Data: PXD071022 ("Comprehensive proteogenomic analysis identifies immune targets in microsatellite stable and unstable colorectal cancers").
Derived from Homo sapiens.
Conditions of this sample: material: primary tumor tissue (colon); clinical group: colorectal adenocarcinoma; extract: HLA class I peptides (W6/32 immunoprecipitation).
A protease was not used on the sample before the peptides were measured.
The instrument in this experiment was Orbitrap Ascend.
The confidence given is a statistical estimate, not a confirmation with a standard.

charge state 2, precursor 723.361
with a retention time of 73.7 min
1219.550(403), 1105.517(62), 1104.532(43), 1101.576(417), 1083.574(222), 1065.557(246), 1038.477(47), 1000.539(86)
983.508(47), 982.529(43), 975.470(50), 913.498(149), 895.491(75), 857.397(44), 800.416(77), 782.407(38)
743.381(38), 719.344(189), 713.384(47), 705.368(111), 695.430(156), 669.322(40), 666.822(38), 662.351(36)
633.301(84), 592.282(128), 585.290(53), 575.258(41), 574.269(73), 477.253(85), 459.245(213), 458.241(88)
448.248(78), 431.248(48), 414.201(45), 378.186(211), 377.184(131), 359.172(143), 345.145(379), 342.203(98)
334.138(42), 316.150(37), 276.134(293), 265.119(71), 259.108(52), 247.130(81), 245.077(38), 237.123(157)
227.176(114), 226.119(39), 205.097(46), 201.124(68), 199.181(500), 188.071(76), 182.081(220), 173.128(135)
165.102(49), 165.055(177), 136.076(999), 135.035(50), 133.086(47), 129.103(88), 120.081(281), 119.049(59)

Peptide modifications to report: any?
Negative.

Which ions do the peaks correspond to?
182.081 → y1
345.145 → y2
1104.532 → y9
1219.550 → y10
666.822 → y11^2
227.176 → b2
342.203 → b3
585.290 → b5
713.384 → b6
800.416 → b7
913.498 → b8
1000.539 → b9
1101.576 → b10
782.407 → b7-18
895.491 → b8-18
448.248 → b8-18^2
982.529 → b9-18
983.508 → b9-17
1083.574 → b10-18
199.181 → a2
173.128 → int SL-28
201.124 → int SL
237.123 → int TY-28
245.077 → int DE
265.119 → int TY
136.076 → Imm-Y

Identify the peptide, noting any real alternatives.
LLDENKSLSTYY
Est. probability: 0.99
Competing matches: n/a

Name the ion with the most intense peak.
The ion Imm-Y accounts for m/z 136.076: the immonium ion of tyrosine.

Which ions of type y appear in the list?
y1, y2, y9, y10 and y11.